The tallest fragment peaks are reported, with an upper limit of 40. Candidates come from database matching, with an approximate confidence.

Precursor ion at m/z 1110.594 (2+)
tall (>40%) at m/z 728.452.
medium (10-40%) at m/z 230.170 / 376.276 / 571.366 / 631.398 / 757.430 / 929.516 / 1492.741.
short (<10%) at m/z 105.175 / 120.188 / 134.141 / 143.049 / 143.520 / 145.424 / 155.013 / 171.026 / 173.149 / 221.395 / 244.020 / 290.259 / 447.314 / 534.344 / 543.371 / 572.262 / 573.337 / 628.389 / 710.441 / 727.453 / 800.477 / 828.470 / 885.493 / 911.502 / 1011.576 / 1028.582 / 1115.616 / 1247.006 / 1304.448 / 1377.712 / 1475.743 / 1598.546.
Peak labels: 376.276 = y1 +K[TMT6plex] | 447.314 = y2 +A | 534.344 = y3 +S | 631.398 = y4 +P | 728.452 = y5 +P | 571.366 = b2 +[TMT6plex]-LK[Succinyl] | 628.389 = b3 +G | 757.430 = b4 +E | 828.470 = b5 +A | 929.516 = b6 +T | 1028.582 = b7 +V | 1115.616 = b8 +S | 1377.712 = b10 +FD | 1492.741 = b11 +D | 710.441 = y5-H2O | 911.502 = b6-H2O | 543.371 = a2 | 800.477 = a5 | 230.170 = cleaved tag
Best hit: [TMT6plex]-LK[Succinyl]GEATVSFDDPPSAK[TMT6plex] - 90%
PTMs: a TMT 6/10/11-plex tag on the N-terminus, succinylation on K2 and a TMT 6/10/11-plex tag on K16 | Molecular formula: C93[13C]8H160N20[15N]2O33 | Calculated mass: 2219.1727 Da | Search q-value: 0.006 | Order taken from the database: L1-K2, F9-D10

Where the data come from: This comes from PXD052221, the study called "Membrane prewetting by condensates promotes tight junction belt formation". Source species: Canis lupus familiaris. Experimental condition: strain: MDCK-II. Proteolysis: trypsin. Instrument used: Orbitrap Fusion Lumos.